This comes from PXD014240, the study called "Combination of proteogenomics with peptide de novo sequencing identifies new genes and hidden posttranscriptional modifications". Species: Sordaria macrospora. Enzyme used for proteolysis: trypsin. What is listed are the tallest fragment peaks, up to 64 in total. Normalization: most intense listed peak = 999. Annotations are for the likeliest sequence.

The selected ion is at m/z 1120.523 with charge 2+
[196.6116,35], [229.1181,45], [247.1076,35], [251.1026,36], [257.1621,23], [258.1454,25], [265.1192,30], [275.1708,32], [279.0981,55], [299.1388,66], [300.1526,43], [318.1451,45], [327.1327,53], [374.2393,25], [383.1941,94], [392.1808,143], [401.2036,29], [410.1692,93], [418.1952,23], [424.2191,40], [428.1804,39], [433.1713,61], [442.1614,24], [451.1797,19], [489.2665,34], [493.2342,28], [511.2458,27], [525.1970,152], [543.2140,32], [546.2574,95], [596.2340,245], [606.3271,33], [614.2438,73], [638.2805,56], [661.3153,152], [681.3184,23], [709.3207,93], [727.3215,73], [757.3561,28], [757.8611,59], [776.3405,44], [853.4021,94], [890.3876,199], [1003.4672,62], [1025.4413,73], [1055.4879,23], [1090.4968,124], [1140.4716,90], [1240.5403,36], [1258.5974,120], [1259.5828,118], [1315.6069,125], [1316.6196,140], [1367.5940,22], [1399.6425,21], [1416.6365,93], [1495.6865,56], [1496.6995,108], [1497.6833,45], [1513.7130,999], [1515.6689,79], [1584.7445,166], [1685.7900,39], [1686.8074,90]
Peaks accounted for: 229.1181 is b2; 247.1076 is int. YT-H2O; 251.1026 is int. DY-CO; 257.1621 is y2-H2O; 258.1454 is y2-NH3; 265.1192 is int. YT; 275.1708 is y2; 279.0981 is int. DY; 299.1388 is int. YY-CO; 327.1327 is int. YY; 374.2393 is y3; 392.1808 is b3; 410.1692 is int. YYT-H2O; 424.2191 is int. PTGPA; 428.1804 is int. YYT; 442.1614 is int. DYY; 489.2665 is y4; 638.2805 is b5-H2O; 661.3153 is y6; 709.3207 is b6-H2O; 727.3215 is b6; 757.3561 is y15^2; 776.3405 is y7; 890.3876 is y8; 1003.4672 is y9; 1090.4968 is y10; 1258.5974 is y12; 1315.6069 is y13; 1316.6196 is y13 isotope; 1399.6425 is y14-NH3; 1495.6865 is y15-H2O; 1496.6995 is y15-NH3; 1513.7130 is y15; 1584.7445 is y16; 1685.7900 is y17
Rank 1: IDYYTAPTGPASINDGDDVQK [99%]
PTMs: none; Calculated monoisotopic mass: 2239.0281 Da; Share of listed intensity explained: 64%; Cleavages seen: 15 of 20; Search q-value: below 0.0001; Protein match: DCG1 protein (SMACR_06924, A0A8S8ZVU8); Residues: 81-101; Observed mass: 2239.031 Da